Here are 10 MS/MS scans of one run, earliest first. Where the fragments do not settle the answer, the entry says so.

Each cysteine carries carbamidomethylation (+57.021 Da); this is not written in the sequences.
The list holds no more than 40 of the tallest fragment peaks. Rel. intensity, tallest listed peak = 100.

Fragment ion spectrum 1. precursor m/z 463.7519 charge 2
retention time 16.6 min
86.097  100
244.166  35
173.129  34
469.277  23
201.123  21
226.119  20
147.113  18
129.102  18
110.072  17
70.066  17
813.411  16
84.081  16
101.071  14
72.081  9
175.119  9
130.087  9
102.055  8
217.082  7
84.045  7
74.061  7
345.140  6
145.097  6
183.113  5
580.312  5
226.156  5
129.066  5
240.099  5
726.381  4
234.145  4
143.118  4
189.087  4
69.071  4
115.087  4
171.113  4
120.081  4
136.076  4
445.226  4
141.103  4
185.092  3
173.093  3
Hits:
* ISEQPQPK (0.99)
Elemental formula: C40H67N11O14; Precursor mass error: +2.5 ppm; Precursor neutral mass: 925.489 Da
Ions assigned:
86.097  100 (Imm-L/I)
244.166  35 (y2)
173.129  34 (a2)
469.277  23 (y4)
201.123  21 (b2)
226.119  20 (int(QP))
147.113  18 (y1)
129.102  18 (y1-18)
110.072  17 (?)
70.066  17 (Imm-P)
813.411  16 (y7)
84.081  16 (Imm-K-17)
101.071  14 (Imm-Q)
72.081  9 (?)
175.119  9 (?)
130.087  9 (y1-17)
102.055  8 (Imm-E)
217.082  7 (int(SE))
84.045  7 (Imm-E-18)
74.061  7 (?)
345.140  6 (int(SEQ))
145.097  6 (?)
183.113  5 (b2-18)
580.312  5 (y5-17)
226.156  5 (y2-18)
129.066  5 (?)
240.099  5 (?)
726.381  4 (y6)
234.145  4 (?)
143.118  4 (?)
189.087  4 (int(SE-28))
69.071  4 (?)
115.087  4 (?)
171.113  4 (?)
120.081  4 (?)
136.076  4 (?)
445.226  4 (?)
141.103  4 (?)
185.092  3 (?)
173.093  3 (?)

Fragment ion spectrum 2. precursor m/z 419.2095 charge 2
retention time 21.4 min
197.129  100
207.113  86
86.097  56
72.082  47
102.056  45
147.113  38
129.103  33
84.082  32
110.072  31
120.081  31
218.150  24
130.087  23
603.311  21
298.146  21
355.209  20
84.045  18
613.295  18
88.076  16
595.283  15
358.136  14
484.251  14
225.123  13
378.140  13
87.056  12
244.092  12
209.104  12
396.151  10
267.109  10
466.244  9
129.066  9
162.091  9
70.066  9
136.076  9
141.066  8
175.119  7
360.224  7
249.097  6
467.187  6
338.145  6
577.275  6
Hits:
* [-17.0265]-QLEEHAK (0.99)
Elemental formula: C36H56N10O13; Precursor mass error: +1.9 ppm; Precursor neutral mass: 836.404 Da
Ions assigned:
197.129  100 (a2)
207.113  86 (b2-18)
86.097  56 (Imm-L/I)
72.082  47 (?)
102.056  45 (Imm-E)
147.113  38 (y1)
129.103  33 (y1-18)
84.082  32 (Imm-K-17)
110.072  31 (Imm-H)
120.081  31 (?)
218.150  24 (y2)
130.087  23 (y1-17)
603.311  21 (?)
298.146  21 (y5-18^2+)
355.209  20 (y3)
84.045  18 (a1)
613.295  18 (y5)
88.076  16 (?)
595.283  15 (y5-18)
358.136  14 (?)
484.251  14 (y4)
225.123  13 (b2)
378.140  13 (int(EEH-18))
87.056  12 (?)
244.092  12 (?)
209.104  12 (int(HA))
396.151  10 (int(EEH))
267.109  10 (int(EH))
466.244  9 (y4-18)
129.066  9 (?)
162.091  9 (?)
70.066  9 (?)
136.076  9 (?)
141.066  8 (?)
175.119  7 (?)
360.224  7 (?)
249.097  6 (int(EH-18))
467.187  6 (int(EEHA))
338.145  6 (int(EHA))
577.275  6 (?)

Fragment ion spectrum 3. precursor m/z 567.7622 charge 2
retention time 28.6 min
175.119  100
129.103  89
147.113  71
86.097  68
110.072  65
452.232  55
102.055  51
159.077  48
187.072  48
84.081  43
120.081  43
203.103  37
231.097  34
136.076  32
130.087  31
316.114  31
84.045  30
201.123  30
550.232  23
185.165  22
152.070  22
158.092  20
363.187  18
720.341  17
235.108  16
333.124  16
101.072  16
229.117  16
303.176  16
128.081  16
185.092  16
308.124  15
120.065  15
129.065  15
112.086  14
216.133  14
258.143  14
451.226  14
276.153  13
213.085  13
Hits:
* DAEVVEESKE (0.90)
Elemental formula: C46H75N11O22; Precursor mass error: +0.9 ppm; Precursor neutral mass: 1133.510 Da
Ions assigned:
175.119  100 (?)
129.103  89 (?)
147.113  71 (?)
86.097  68 (?)
110.072  65 (?)
452.232  55 (?)
102.055  51 (Imm-E)
159.077  48 (a2)
187.072  48 (b2)
84.081  43 (Imm-K-17)
120.081  43 (?)
203.103  37 (?)
231.097  34 (?)
136.076  32 (?)
130.087  31 (?)
316.114  31 (b3)
84.045  30 (Imm-E-18)
201.123  30 (?)
550.232  23 (?)
185.165  22 (?)
152.070  22 (?)
158.092  20 (?)
363.187  18 (y3)
720.341  17 (y6)
235.108  16 (?)
333.124  16 (?)
101.072  16 (?)
229.117  16 (?)
303.176  16 (?)
128.081  16 (?)
185.092  16 (?)
308.124  15 (?)
120.065  15 (?)
129.065  15 (?)
112.086  14 (?)
216.133  14 (?)
258.143  14 (y2-18)
451.226  14 (?)
276.153  13 (y2)
213.085  13 (?)

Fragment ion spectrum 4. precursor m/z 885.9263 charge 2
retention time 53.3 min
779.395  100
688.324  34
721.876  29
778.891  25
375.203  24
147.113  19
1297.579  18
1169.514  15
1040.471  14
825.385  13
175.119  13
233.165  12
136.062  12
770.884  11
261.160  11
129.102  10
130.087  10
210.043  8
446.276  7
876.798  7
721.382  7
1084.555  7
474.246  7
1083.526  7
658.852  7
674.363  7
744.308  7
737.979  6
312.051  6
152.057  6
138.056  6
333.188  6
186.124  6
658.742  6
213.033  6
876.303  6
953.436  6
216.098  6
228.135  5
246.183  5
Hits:
* FLNVQESQHPEEGTR (0.99)
Elemental formula: C75H115N23O27; Precursor mass error: +2.7 ppm; Precursor neutral mass: 1769.838 Da
Ions assigned:
779.395  100 (?)
688.324  34 (y6)
721.876  29 (?)
778.891  25 (?)
375.203  24 (b3)
147.113  19 (?)
1297.579  18 (y11)
1169.514  15 (y10)
1040.471  14 (y9)
825.385  13 (y7)
175.119  13 (y1)
233.165  12 (a2)
136.062  12 (?)
770.884  11 (?)
261.160  11 (b2)
129.102  10 (?)
130.087  10 (?)
210.043  8 (?)
446.276  7 (?)
876.798  7 (?)
721.382  7 (?)
1084.555  7 (?)
474.246  7 (?)
1083.526  7 (b9)
658.852  7 (?)
674.363  7 (?)
744.308  7 (?)
737.979  6 (?)
312.051  6 (?)
152.057  6 (?)
138.056  6 (?)
333.188  6 (y3)
186.124  6 (?)
658.742  6 (?)
213.033  6 (?)
876.303  6 (?)
953.436  6 (y8)
216.098  6 (?)
228.135  5 (?)
246.183  5 (?)

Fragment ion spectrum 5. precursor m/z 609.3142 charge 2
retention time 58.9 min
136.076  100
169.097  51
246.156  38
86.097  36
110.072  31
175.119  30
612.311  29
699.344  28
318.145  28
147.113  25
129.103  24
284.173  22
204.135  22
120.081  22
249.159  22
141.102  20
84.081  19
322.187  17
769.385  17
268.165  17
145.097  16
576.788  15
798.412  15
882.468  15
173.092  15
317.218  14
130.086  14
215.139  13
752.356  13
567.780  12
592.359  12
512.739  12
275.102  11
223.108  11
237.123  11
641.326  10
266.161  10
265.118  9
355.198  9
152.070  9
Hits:
* ATYIQDLEHK (0.99)
Elemental formula: C54H84N14O18; Precursor mass error: +4.1 ppm; Precursor neutral mass: 1216.614 Da
Ions assigned:
136.076  100 (Imm-Y)
169.097  51 (?)
246.156  38 (?)
86.097  36 (Imm-L/I)
110.072  31 (Imm-H)
175.119  30 (?)
612.311  29 (?)
699.344  28 (?)
318.145  28 (b3-18)
147.113  25 (y1)
129.103  24 (y1-18)
284.173  22 (y2)
204.135  22 (?)
120.081  22 (?)
249.159  22 (?)
141.102  20 (?)
84.081  19 (Imm-K-17)
322.187  17 (?)
769.385  17 (y6)
268.165  17 (?)
145.097  16 (a2)
576.788  15 (?)
798.412  15 (?)
882.468  15 (y7)
173.092  15 (b2)
317.218  14 (?)
130.086  14 (y1-17)
215.139  13 (?)
752.356  13 (y6-17)
567.780  12 (?)
592.359  12 (?)
512.739  12 (?)
275.102  11 (?)
223.108  11 (?)
237.123  11 (int(TY-28))
641.326  10 (y5)
266.161  10 (y2-18)
265.118  9 (int(TY))
355.198  9 (?)
152.070  9 (?)

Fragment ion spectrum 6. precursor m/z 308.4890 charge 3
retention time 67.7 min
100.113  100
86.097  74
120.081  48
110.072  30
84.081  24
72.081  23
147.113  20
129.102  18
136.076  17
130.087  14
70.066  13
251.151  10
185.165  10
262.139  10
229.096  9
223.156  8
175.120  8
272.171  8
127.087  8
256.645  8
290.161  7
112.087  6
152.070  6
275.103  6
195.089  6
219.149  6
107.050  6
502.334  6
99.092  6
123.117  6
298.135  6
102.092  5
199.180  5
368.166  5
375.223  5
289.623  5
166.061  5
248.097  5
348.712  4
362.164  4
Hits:
* SIVTNM[+15.9949]DK (0.75)
* ISNSM[+15.9949]LDK (0.10)
The evidence is split between these peptides.
Precursor neutral mass: 922.445 Da
Ions assigned (first sequence):
100.113  100 (?)
86.097  74 (Imm-L/I)
120.081  48 (?)
110.072  30 (?)
84.081  24 (Imm-K-17)
72.081  23 (Imm-V)
147.113  20 (y1)
129.102  18 (y1-18)
136.076  17 (?)
130.087  14 (y1-17)
70.066  13 (?)
251.151  10 (?)
185.165  10 (?)
262.139  10 (y2)
229.096  9 (?)
223.156  8 (?)
175.120  8 (?)
272.171  8 (?)
127.087  8 (?)
256.645  8 (?)
290.161  7 (?)
112.087  6 (?)
152.070  6 (?)
275.103  6 (?)
195.089  6 (?)
219.149  6 (?)
107.050  6 (?)
502.334  6 (?)
99.092  6 (?)
123.117  6 (?)
298.135  6 (?)
102.092  5 (?)
199.180  5 (?)
368.166  5 (?)
375.223  5 (?)
289.623  5 (?)
166.061  5 (?)
248.097  5 (?)
348.712  4 (?)
362.164  4 (y6^2+)

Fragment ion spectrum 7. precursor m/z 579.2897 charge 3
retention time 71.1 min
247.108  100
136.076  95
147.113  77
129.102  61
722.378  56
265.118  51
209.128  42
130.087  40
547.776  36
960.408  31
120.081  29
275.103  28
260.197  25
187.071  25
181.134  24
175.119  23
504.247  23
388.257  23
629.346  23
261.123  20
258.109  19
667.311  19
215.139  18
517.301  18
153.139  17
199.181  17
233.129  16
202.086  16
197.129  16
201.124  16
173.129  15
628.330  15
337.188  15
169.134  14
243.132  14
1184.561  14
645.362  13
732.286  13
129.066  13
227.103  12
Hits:
* EYGEDRVEIQEGAIK (0.99)
Elemental formula: C74H118N20O28; Precursor mass error: +2.8 ppm; Precursor neutral mass: 1734.847 Da
Ions assigned:
247.108  100 (?)
136.076  95 (Imm-Y)
147.113  77 (y1)
129.102  61 (y1-18)
722.378  56 (y13^2+)
265.118  51 (a2)
209.128  42 (?)
130.087  40 (y1-17)
547.776  36 (?)
960.408  31 (b8-18)
120.081  29 (?)
275.103  28 (b2-18)
260.197  25 (y2)
187.071  25 (int(GE))
181.134  24 (?)
175.119  23 (?)
504.247  23 (?)
388.257  23 (y4)
629.346  23 (y11^2+)
261.123  20 (?)
258.109  19 (int(QE))
667.311  19 (?)
215.139  18 (?)
517.301  18 (y5)
153.139  17 (?)
199.181  17 (?)
233.129  16 (?)
202.086  16 (?)
197.129  16 (?)
201.124  16 (?)
173.129  15 (?)
628.330  15 (y6-17)
337.188  15 (?)
169.134  14 (?)
243.132  14 (?)
1184.561  14 (?)
645.362  13 (y6)
732.286  13 (?)
129.066  13 (int(GA))
227.103  12 (?)

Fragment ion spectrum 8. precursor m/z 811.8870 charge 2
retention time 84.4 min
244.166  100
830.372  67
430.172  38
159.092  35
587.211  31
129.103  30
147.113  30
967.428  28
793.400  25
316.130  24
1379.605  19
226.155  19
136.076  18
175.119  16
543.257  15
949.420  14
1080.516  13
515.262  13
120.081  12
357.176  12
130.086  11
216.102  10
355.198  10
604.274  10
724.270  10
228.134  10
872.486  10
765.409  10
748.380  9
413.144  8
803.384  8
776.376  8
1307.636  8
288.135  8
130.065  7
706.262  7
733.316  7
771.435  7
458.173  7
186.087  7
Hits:
* WENLLHPECAEPK (0.99)
Elemental formula: C72H107N19O22S; Precursor mass error: +2.2 ppm; Precursor neutral mass: 1621.759 Da
Ions assigned:
244.166  100 (y2)
830.372  67 (y7)
430.172  38 (b3)
159.092  35 (Imm-W)
587.211  31 (int(PECAE))
129.103  30 (y1-18)
147.113  30 (y1)
967.428  28 (y8)
793.400  25 (b6)
316.130  24 (b2)
1379.605  19 (b11)
226.155  19 (y2-18)
136.076  18 (?)
175.119  16 (?)
543.257  15 (b4)
949.420  14 (y8-18)
1080.516  13 (y9)
515.262  13 (a4)
120.081  12 (?)
357.176  12 (int(ENL))
130.086  11 (y1-17)
216.102  10 (?)
355.198  10 (y3-18)
604.274  10 (y5)
724.270  10 (?)
228.134  10 (int(NL))
872.486  10 (?)
765.409  10 (a6)
748.380  9 (?)
413.144  8 (b3-17)
803.384  8 (?)
776.376  8 (b6-17)
1307.636  8 (y11)
288.135  8 (a2)
130.065  7 (?)
706.262  7 (?)
733.316  7 (y6)
771.435  7 (?)
458.173  7 (int(PECA))
186.087  7 (?)

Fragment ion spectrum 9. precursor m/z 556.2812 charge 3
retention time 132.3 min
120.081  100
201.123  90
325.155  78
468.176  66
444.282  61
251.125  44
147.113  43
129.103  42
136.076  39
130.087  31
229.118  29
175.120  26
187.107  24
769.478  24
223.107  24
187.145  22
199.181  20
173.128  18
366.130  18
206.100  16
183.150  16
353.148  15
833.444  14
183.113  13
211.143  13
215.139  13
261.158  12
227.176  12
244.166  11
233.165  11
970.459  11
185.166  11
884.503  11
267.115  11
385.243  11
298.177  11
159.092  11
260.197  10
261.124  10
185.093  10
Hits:
* IFADHLELFQYDR (0.55)
* IPEMWMGKSYPSLK (0.15)
* something unlisted (0.30)
The evidence is split between these peptides.
Precursor neutral mass: 1665.822 Da
Ions assigned (first sequence):
120.081  100 (Imm-F)
201.123  90 (?)
325.155  78 (?)
468.176  66 (?)
444.282  61 (?)
251.125  44 (?)
147.113  43 (?)
129.103  42 (?)
136.076  39 (Imm-Y)
130.087  31 (?)
229.118  29 (?)
175.120  26 (y1)
187.107  24 (?)
769.478  24 (?)
223.107  24 (?)
187.145  22 (?)
199.181  20 (?)
173.128  18 (?)
366.130  18 (?)
206.100  16 (?)
183.150  16 (?)
353.148  15 (?)
833.444  14 (?)
183.113  13 (?)
211.143  13 (?)
215.139  13 (?)
261.158  12 (b2)
227.176  12 (?)
244.166  11 (?)
233.165  11 (a2)
970.459  11 (y7)
185.166  11 (?)
884.503  11 (?)
267.115  11 (?)
385.243  11 (?)
298.177  11 (?)
159.092  11 (?)
260.197  10 (?)
261.124  10 (?)
185.093  10 (?)

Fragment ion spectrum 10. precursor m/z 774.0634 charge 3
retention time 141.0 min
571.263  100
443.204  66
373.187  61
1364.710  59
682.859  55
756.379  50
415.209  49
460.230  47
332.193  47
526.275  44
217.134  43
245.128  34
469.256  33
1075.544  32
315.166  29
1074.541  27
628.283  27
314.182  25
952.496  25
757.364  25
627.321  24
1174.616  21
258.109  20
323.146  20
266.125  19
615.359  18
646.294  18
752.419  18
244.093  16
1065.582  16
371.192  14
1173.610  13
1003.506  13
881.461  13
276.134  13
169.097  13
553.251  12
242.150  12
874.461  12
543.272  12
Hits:
* ATQDALQEVPAMLAEHGLQAAR (0.90)
Elemental formula: C98H162N30O33S; Precursor mass error: +1.8 ppm; Precursor neutral mass: 2319.168 Da
Ions assigned:
571.263  100 (?)
443.204  66 (?)
373.187  61 (?)
1364.710  59 (y13)
682.859  55 (y13^2+)
756.379  50 (?)
415.209  49 (?)
460.230  47 (?)
332.193  47 (?)
526.275  44 (?)
217.134  43 (?)
245.128  34 (?)
469.256  33 (?)
1075.544  32 (?)
315.166  29 (?)
1074.541  27 (y20^2+)
628.283  27 (?)
314.182  25 (?)
952.496  25 (y9)
757.364  25 (?)
627.321  24 (?)
1174.616  21 (?)
258.109  20 (?)
323.146  20 (?)
266.125  19 (?)
615.359  18 (y6)
646.294  18 (?)
752.419  18 (y7)
244.093  16 (?)
1065.582  16 (y10)
371.192  14 (?)
1173.610  13 (?)
1003.506  13 (?)
881.461  13 (y8)
276.134  13 (?)
169.097  13 (?)
553.251  12 (?)
242.150  12 (?)
874.461  12 (?)
543.272  12 (?)

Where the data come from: The study covers Caenorhabditis elegans and Homo sapiens. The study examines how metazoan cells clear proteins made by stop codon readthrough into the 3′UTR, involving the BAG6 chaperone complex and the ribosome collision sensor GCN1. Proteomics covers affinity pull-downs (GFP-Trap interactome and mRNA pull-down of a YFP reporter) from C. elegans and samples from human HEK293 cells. Worm lysates were used for GFP-Trap or UV-crosslinked biotinylated-probe mRNA pull-down. Bound proteins were digested on-bead with the iST kit (trypsin) and measured label-free on a Q Exactive HF. Cleaved with trypsin. Spectra from Q Exactive HF, fragmentation method HCD.